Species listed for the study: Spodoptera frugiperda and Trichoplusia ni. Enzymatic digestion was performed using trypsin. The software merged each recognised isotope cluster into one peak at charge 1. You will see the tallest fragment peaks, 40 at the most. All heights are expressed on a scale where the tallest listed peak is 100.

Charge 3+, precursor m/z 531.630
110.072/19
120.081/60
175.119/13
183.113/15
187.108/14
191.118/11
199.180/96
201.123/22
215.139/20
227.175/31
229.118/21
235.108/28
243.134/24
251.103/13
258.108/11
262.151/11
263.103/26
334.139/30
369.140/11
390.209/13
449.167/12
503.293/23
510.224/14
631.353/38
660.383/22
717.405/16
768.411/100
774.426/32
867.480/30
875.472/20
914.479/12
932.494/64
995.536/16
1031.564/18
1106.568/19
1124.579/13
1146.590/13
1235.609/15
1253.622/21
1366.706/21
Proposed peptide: LLLEEQVHQLQSR
Reliability: high, 99%
Other contenders: none close
Formula: C69H117N21O22 | Theoretical neutral mass: 1591.8682 Da | Backbone bonds with an ion: 11 of 12 | Precursor neutral mass: 1591.868 Da
Fragment ions:
110.072/19 [immonium H]
120.081/60 [?]
175.119/13 [y1]
183.113/15 [?]
187.108/14 [?]
191.118/11 [?]
199.180/96 [a2]
201.123/22 [?]
215.139/20 [internal LE-CO]
227.175/31 [b2]
229.118/21 [?]
235.108/28 [?]
243.134/24 [internal LE]
251.103/13 [?]
258.108/11 [internal EQ]
262.151/11 [y2]
263.103/26 [?]
334.139/30 [?]
369.140/11 [?]
390.209/13 [y3]
449.167/12 [?]
503.293/23 [y4]
510.224/14 [?]
631.353/38 [y5]
660.383/22 [?]
717.405/16 [?]
768.411/100 [y6]
774.426/32 [?]
867.480/30 [y7]
875.472/20 [?]
914.479/12 [?]
932.494/64 [?]
995.536/16 [y8]
1031.564/18 [?]
1106.568/19 [y9-H2O]
1124.579/13 [y9]
1146.590/13 [?]
1235.609/15 [y10-H2O]
1253.622/21 [y10]
1366.706/21 [y11]